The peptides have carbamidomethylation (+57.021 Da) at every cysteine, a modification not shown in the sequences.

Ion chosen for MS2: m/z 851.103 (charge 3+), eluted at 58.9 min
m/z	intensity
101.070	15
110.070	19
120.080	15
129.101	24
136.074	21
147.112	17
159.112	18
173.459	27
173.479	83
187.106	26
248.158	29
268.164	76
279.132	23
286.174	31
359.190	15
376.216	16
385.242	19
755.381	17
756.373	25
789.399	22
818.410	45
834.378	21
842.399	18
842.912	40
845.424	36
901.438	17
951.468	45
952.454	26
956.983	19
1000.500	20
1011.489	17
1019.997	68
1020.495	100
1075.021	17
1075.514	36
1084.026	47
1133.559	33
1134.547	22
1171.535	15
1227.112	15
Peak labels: 147.112 y1; 248.158 y2; 376.216 y3; 951.468 y16++; 1019.997 y17++; 1084.026 y18++; 1133.559 y19++; 187.106 b2; 286.174 b3; 385.242 b4; 842.912 b15++; 129.101 y1-H2O; 359.190 y3-NH3; 756.373 y13-H2O++; 1011.489 y17-NH3++; 1075.021 y18-H2O++; 1075.514 y18-NH3++; 268.164 b3-H2O; 159.112 a2; 845.424 parent-NH3+++; 101.070 immonium Q; 110.070 immonium H; 120.080 immonium F; 136.074 immonium Y; 1020.495 y17++ isotope
Candidate: VSVVQHSERPSPSFFLNTYQTK
Reliability: fairly high
Elemental formula: C115H175N31O35
Explained intensity: 67%
Bonds covered: 9 of 21
Taxon: Labeo rohita
Order not fixed by the main ion series: V1-S2, S7-F15, L16-Y19

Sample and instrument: The sample was obtained from Labeo rohita. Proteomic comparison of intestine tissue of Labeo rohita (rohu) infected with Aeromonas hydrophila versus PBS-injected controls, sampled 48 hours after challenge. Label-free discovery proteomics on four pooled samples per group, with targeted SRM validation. Sample details: material: intestine tissue; treatment: vehicle (PBS injection); time: 48 hours post infection. The peptides come from proteins digested with trypsin. Instrument: Orbitrap Fusion (fragmentation by HCD).